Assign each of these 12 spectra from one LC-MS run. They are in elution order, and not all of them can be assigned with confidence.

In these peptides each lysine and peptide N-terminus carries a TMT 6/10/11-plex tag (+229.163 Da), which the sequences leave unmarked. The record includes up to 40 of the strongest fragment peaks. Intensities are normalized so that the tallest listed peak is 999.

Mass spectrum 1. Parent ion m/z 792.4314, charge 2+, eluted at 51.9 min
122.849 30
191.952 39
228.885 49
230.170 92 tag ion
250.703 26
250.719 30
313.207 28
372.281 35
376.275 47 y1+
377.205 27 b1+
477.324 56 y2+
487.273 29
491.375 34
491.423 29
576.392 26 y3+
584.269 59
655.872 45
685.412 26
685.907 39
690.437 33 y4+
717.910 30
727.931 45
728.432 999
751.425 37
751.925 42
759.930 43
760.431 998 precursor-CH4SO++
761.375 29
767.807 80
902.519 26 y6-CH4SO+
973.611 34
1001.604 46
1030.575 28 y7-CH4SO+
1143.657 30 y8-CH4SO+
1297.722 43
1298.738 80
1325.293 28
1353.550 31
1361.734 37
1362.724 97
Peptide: M[+15.9949]IQM[+15.9949]ENVTK [highly likely]
Calculated mass: 1582.8464 Da
Bonds covered: 5 of 8

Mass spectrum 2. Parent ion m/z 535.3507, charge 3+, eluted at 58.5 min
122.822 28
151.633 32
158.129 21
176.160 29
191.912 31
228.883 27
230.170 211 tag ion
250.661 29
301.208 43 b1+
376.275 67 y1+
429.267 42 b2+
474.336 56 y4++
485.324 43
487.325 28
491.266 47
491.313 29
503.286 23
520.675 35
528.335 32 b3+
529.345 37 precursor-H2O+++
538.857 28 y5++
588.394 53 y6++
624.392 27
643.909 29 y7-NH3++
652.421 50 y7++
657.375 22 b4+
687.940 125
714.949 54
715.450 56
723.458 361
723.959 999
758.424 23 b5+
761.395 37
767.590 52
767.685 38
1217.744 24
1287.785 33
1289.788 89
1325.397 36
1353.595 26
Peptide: AQVETLKK [almost certain]
Calculated mass: 1603.0277 Da
Bonds covered: 6 of 7

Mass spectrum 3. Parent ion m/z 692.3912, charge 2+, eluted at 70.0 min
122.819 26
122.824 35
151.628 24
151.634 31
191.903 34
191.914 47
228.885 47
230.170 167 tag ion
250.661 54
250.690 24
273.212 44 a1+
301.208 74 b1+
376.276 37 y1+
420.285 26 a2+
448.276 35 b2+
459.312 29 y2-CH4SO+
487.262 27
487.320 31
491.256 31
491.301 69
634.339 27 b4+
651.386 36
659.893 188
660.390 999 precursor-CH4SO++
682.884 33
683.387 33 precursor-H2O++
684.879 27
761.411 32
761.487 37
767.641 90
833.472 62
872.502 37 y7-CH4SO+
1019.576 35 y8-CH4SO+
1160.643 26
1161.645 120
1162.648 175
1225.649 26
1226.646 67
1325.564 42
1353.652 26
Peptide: AFGEGAVM[+15.9949]K [highly likely]
Calculated mass: 1382.7634 Da
Bonds covered: 4 of 8

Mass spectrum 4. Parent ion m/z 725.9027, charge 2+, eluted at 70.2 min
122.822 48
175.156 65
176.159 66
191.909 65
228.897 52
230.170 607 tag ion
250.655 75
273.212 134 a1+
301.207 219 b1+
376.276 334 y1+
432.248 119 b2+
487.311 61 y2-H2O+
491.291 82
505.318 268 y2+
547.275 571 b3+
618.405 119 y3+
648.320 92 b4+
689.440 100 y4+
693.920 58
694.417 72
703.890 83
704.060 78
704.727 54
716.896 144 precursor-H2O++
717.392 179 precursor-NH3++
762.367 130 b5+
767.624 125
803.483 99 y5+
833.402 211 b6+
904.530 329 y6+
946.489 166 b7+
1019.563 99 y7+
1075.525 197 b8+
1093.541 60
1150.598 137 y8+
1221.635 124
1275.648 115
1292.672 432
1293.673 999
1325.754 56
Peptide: AMDTNAIEK [almost certain]
Calculated mass: 1449.7903 Da
Bonds covered: 8 of 8

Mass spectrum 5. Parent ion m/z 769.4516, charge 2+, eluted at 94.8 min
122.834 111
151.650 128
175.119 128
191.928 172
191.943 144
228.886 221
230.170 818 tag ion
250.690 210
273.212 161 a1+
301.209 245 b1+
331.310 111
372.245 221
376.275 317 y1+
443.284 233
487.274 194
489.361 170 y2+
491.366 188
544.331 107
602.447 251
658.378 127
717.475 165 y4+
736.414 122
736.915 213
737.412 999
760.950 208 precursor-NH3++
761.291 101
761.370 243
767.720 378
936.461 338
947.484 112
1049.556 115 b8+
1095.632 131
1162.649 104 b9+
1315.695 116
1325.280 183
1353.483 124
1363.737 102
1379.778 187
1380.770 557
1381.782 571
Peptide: ATYANAEVIK [highly likely]
Calculated mass: 1536.8917 Da
Bonds covered: 4 of 9

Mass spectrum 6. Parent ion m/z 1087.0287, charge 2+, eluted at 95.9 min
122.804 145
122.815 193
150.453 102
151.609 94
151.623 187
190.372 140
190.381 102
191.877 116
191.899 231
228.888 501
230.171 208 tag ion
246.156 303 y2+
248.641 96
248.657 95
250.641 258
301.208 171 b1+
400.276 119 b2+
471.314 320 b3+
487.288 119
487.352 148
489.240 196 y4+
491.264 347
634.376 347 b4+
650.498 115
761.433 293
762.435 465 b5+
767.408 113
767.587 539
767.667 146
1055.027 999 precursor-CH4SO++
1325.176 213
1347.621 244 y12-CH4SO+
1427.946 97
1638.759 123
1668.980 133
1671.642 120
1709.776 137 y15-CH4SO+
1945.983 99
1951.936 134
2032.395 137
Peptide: AVAYQPSAYLEM[+15.9949]DQDAR [highly likely]
Calculated mass: 2172.0360 Da
Bonds covered: 7 of 16

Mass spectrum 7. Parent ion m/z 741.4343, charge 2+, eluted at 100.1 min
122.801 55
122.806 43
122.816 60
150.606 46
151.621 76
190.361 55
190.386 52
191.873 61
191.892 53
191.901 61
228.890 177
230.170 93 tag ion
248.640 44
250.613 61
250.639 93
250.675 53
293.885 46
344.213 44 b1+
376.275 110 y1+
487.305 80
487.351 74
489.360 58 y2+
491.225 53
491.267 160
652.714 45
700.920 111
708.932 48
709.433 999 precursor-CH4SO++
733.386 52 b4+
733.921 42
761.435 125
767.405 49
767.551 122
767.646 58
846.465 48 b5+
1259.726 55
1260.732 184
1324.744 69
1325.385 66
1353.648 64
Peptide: NQNFLM[+15.9949]IK [highly likely]
Calculated mass: 1480.8478 Da
Bonds covered: 5 of 7

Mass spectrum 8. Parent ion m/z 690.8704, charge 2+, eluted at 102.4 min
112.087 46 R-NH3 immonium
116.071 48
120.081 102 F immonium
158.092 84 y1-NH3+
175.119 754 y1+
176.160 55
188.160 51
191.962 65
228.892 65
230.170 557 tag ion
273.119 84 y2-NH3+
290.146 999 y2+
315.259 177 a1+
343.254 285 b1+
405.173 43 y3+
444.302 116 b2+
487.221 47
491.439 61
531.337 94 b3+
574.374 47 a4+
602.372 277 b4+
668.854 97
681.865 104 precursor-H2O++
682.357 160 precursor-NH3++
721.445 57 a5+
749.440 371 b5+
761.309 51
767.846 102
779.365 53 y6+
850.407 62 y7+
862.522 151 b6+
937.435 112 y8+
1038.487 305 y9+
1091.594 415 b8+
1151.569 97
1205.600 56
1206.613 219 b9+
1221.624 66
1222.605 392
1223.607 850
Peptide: LTSAFLNDDR [almost certain]
Calculated mass: 1379.7248 Da
Bonds covered: 9 of 9

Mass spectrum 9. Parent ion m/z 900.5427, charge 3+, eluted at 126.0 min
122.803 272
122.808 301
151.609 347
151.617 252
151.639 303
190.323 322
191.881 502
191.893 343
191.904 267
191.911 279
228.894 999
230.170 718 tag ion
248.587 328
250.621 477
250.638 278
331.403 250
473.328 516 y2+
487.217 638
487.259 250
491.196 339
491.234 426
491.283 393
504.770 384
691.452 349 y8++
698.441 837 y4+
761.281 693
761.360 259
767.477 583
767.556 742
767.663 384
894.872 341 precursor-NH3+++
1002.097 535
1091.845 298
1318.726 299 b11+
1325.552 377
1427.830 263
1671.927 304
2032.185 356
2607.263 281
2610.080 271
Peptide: TAVANIYAIGDVNLKPQPK [about even]

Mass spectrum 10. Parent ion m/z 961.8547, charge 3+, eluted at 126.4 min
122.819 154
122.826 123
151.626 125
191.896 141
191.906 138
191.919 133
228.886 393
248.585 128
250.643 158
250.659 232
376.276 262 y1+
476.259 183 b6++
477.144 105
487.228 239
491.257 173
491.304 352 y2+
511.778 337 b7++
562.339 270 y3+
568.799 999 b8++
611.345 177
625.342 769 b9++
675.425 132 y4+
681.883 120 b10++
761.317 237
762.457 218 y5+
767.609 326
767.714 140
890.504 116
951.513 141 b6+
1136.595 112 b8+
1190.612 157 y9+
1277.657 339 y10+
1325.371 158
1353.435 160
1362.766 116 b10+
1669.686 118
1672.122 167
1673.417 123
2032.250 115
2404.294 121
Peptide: LHELNDANLIMISGDQQSIADK [almost certain]
Calculated mass: 2882.5214 Da
Bonds covered: 12 of 21

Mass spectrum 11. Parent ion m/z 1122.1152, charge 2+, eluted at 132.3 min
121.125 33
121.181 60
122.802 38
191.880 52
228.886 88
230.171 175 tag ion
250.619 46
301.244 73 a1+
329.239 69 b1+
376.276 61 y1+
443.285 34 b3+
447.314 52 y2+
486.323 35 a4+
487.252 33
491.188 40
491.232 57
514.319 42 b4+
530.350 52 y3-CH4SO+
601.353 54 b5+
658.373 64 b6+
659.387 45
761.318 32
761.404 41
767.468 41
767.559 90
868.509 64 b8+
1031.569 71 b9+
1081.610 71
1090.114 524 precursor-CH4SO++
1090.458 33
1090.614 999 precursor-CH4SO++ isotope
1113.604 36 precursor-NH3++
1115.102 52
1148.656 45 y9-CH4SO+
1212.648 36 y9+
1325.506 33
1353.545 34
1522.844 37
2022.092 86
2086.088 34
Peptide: VGGASGPLYGTAFLEM[+15.9949]AK [almost certain]
Calculated mass: 2242.2073 Da
Bonds covered: 9 of 17

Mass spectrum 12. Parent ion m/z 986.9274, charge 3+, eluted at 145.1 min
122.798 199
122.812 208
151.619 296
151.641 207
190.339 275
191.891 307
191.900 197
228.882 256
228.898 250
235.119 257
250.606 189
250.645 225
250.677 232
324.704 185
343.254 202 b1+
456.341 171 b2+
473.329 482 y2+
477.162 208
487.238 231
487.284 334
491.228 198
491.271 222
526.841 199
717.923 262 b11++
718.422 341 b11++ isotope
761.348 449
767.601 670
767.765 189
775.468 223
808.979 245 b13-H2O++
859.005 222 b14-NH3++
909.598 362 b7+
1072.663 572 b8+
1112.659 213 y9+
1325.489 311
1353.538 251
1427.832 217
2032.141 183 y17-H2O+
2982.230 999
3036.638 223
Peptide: LIPSGVLYPHQLSVIGNGVVVNPK [highly likely]
Calculated mass: 2957.7472 Da
Bonds covered: 7 of 23

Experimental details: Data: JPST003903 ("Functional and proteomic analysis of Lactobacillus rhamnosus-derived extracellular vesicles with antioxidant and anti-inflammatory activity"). This sample is of Lacticaseibacillus rhamnosus origin. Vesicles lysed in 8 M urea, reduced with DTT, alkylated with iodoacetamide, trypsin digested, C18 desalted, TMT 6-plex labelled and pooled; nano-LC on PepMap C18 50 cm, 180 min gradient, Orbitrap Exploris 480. Experimental condition: strain: BS-Pro-8 (KCTC 15876BP); material: bacterial vesicles (extracellular vesicles and cell-derived vesicles, pooled); method: TMT 6-plex, nano-LC C18, Orbitrap Exploris 480; tmt channels: extracellular vesicles and cell-derived vesicles. The digestion used trypsin. The data were collected using HCD fragmentation.